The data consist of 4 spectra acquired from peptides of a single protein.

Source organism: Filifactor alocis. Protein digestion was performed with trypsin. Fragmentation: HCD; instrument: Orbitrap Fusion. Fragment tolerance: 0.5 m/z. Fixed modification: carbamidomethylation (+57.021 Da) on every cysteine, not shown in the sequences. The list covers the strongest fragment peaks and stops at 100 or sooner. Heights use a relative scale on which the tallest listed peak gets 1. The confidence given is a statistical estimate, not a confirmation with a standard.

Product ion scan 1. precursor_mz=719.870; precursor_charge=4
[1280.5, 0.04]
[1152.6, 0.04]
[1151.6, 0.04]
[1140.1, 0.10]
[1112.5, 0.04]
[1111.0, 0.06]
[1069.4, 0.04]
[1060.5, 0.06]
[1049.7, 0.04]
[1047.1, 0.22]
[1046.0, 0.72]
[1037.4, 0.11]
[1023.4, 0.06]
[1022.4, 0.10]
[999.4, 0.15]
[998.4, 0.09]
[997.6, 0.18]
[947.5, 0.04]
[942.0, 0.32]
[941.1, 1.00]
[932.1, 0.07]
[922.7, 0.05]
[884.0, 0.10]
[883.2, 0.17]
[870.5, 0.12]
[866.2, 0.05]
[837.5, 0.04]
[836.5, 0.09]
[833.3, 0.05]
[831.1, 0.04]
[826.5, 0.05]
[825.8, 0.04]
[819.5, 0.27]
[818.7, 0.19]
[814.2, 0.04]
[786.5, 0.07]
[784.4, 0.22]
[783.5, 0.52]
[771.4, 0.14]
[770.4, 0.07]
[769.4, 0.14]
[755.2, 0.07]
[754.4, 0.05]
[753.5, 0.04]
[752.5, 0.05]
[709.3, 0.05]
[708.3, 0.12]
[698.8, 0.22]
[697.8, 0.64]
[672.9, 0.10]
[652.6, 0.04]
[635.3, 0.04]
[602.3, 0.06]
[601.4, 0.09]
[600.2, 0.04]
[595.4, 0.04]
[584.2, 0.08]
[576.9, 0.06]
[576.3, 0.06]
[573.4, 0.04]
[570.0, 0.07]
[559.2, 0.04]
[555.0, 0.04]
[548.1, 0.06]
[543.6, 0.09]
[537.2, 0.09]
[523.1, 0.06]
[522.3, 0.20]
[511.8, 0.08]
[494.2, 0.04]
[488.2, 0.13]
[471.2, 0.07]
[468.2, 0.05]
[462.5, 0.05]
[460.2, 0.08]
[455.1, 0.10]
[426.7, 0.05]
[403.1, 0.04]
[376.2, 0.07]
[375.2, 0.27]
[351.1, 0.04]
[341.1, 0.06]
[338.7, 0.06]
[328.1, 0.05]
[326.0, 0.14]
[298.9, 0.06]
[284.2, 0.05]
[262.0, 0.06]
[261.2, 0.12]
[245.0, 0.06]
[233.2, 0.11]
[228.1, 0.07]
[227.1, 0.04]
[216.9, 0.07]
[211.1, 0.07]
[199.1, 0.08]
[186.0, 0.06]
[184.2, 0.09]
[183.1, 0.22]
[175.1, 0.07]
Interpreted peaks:
175.1	y1 +R
522.3	y4 +PIH
708.3	y5 +W
836.5	y6 +K
1022.4	y8 +GE
1151.6	y9 +E
1280.5	y10 +E
783.5	y13^2+ +GDL
941.1	y16^2+ +DEA
997.6	y17^2+ +I
1046.0	y18^2+ +P
697.8	y18^3+
261.2	b2 +IF
375.2	b3 +N
488.2	b4 +L
601.4	b5 +L
786.5	b7 +GQ
471.2	b4-17
584.2	b5-17
769.4	b7-17
233.2	a2
883.2	y15^2+ or b8
376.2	b3 M+1
523.1	y4 M+1
709.3	y5 M+1
770.4	b7-17 M+1
837.5	y6 M+1
1023.4	y8 M+1
Peptide candidates: {"IFNLLGQPIDEAGDLEEGEKWPIHR": "99%"}

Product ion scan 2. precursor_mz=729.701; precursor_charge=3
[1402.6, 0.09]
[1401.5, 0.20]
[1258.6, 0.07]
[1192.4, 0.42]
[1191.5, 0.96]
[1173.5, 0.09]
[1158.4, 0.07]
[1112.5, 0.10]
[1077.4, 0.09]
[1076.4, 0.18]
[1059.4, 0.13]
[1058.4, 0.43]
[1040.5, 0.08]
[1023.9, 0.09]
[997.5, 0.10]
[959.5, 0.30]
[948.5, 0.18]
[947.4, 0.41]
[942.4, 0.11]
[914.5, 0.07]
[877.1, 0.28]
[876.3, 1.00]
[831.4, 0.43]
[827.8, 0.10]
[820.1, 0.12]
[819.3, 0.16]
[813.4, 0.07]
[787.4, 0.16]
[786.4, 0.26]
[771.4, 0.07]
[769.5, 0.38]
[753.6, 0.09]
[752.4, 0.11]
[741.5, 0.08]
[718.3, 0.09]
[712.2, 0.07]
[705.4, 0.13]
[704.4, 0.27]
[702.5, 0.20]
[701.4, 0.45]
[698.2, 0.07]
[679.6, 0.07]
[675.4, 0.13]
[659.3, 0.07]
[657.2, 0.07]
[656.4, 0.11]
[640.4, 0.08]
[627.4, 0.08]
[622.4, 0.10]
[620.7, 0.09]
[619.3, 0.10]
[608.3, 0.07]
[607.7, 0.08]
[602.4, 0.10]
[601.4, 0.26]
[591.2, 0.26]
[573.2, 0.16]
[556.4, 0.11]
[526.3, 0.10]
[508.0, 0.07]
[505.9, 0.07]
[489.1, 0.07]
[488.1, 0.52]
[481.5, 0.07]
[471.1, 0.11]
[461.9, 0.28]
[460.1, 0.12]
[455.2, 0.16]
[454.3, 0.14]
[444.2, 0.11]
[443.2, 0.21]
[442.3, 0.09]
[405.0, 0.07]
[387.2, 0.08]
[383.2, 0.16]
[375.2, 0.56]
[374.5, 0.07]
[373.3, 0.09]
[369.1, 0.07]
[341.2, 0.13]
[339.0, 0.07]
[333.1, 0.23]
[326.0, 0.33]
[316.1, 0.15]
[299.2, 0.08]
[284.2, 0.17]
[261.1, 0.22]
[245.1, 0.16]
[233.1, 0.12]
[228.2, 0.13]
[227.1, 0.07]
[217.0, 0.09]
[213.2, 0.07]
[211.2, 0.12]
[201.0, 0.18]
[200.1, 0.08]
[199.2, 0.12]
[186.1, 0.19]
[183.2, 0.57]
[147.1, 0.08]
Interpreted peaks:
147.1	y1 +K
333.1	y3 +GE
591.2	y5 +EE
704.4	y6 +L
819.3	y7 +D
876.3	y8 +G
947.4	y9 +A
1076.4	y10 +E
1191.5	y11 +D
1401.5	y13 +PI
701.4	y13^2+
261.1	b2 +IF
375.2	b3 +N
488.1	b4 +L
601.4	b5 +L
786.4	b7 +GQ
556.4	b10^2+ +PID
656.4	b12^2+ +EA
316.1	y3-17
573.2	y5-18
1173.5	y11-18
640.4	b6-18
769.5	b7-17
233.1	a2
489.1	b4 M+1
602.4	b5 M+1
705.4	y6 M+1
787.4	b7 M+1
877.1	y8 M+1
948.5	y9 M+1
1077.4	y10 M+1
1192.4	y11 M+1
1402.6	y13 M+1
Peptide candidates: {"IFNLLGQPIDEAGDLEEGEK": "99%"}

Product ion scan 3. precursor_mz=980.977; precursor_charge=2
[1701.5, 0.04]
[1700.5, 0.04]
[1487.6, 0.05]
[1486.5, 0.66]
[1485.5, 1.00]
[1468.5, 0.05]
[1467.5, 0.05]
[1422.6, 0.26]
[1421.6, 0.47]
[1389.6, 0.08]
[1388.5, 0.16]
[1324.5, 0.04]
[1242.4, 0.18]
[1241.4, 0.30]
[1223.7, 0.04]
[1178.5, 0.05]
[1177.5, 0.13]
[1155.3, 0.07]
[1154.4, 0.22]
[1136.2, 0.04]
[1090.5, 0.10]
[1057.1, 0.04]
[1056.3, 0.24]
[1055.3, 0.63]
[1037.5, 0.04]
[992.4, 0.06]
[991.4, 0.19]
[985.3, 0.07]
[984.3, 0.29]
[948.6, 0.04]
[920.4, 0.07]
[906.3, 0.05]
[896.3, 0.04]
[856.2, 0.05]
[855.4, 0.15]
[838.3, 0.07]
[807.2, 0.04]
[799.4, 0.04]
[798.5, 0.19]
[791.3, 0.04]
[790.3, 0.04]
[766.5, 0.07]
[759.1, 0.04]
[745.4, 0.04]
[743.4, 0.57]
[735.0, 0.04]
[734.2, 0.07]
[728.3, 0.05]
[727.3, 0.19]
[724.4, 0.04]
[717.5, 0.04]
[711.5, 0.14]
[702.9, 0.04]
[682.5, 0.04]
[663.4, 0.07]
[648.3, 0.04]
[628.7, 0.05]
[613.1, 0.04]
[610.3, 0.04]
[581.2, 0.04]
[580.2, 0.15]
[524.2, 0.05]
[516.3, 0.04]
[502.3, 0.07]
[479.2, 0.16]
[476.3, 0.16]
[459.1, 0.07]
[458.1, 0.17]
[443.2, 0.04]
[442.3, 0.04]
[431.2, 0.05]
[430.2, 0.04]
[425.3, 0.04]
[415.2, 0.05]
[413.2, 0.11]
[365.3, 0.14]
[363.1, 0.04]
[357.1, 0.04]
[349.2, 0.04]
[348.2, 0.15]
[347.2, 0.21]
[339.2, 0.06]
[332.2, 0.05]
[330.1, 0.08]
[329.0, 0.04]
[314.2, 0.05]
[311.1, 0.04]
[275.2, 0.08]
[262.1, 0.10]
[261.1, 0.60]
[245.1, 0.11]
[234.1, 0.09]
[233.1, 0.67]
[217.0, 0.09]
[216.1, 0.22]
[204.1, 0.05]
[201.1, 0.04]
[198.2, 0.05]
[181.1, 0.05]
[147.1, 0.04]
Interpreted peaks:
147.1	y1 +K
204.1	y2 +G
275.2	y3 +A
479.2	y5 +GM[Oxidation]
580.2	y6 +T
727.3	y7 +F
855.4	y8 +Q
984.3	y9 +E
1055.3	y10 +A
1154.4	y11 +V
1241.4	y12 +S
1388.5	y13 +F
1485.5	y14 +P
743.4	y14^2+
261.1	b2 +FL
476.3	b4 +SQ
906.3	b8
838.3	y8-17
1037.5	y10-18
1467.5	y14-18
798.5	y15-18^2+
330.1	b3-18
458.1	b4-18
790.3	b7-17
233.1	a2
581.2	y6 M+1
728.3	y7 M+1
856.2	y8 M+1
985.3	y9 M+1
1056.3	y10 M+1
1155.3	y11 M+1
1242.4	y12 M+1
1389.6	y13 M+1
1486.5	y14 M+1
Peptide candidates: {"FLSQPFSVAEQFTGM[Oxidation]AGK": "98%"}

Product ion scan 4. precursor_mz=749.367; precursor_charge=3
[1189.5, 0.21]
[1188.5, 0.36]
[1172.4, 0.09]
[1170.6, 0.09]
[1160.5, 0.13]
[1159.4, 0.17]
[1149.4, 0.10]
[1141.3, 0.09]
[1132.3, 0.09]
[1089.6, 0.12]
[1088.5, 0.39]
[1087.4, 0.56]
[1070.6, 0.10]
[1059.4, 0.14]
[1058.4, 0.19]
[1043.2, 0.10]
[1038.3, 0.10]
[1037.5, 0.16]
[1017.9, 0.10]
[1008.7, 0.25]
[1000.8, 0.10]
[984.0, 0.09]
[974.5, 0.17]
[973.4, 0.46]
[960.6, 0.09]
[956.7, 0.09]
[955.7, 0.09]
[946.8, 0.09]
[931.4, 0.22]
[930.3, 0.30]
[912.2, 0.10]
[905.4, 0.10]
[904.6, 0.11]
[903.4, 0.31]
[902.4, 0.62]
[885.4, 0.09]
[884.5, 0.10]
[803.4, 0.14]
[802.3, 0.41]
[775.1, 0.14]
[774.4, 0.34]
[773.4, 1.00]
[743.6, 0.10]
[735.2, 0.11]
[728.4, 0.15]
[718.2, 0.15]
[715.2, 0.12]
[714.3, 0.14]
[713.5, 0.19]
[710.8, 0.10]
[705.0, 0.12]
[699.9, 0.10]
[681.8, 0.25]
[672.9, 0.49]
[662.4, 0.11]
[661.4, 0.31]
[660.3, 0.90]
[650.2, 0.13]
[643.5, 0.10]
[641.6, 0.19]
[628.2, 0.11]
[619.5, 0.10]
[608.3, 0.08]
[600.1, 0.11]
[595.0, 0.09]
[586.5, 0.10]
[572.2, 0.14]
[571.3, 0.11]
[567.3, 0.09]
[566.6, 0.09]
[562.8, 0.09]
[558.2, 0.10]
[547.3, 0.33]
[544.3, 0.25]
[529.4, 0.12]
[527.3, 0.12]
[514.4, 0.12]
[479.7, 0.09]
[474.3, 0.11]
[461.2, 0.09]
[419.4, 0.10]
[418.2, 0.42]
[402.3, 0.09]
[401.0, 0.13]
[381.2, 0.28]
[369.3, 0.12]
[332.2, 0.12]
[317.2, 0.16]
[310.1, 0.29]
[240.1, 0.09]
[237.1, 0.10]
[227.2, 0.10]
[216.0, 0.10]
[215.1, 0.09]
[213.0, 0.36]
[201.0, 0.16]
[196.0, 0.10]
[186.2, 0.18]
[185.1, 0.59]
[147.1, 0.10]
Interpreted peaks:
147.1	y1 +K
317.2	y3 +GI
418.2	y4 +T
547.3	y5 +E
660.3	y6 +L
773.4	y7 +I
902.4	y8 +E
973.4	y9 +A
1087.4	y10 +N
1188.5	y11 +T
595.0	y11^2+
213.0	b2 +DP
310.1	b3 +P
381.2	b4 +A
802.3	b7 +YEE
930.3	b8 +Q
1058.4	b9 +Q
1159.4	b10 +T
672.9	b12^2+ +NA
884.5	y8-18
185.1	a2
544.3	b5 or y10^2+
743.6	p-18^3+
419.4	y4 M+1
661.4	y6 M+1
774.4	y7 M+1
803.4	b7 M+1
903.4	y8 M+1
931.4	b8 M+1
974.5	y9 M+1
1059.4	b9 M+1
1088.5	y10 M+1
1160.5	b10 M+1
1189.5	y11 M+1
Peptide candidates: {"DPPAYEEQQTNAEILETGIK": "99%"}

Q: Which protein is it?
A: ATP synthase subunit beta (atpD, D6GTR0).

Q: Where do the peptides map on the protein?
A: IFNLLGQPIDEAGDLEEGEK (91-110), IFNLLGQPIDEAGDLEEGEKWPIHR (91-115), DPPAYEEQQTNAEILETGIK (116-135), FLSQPFSVAEQFTGMAGK (404-421).

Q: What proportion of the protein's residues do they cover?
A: That is 63 of 465 residues, so 14%.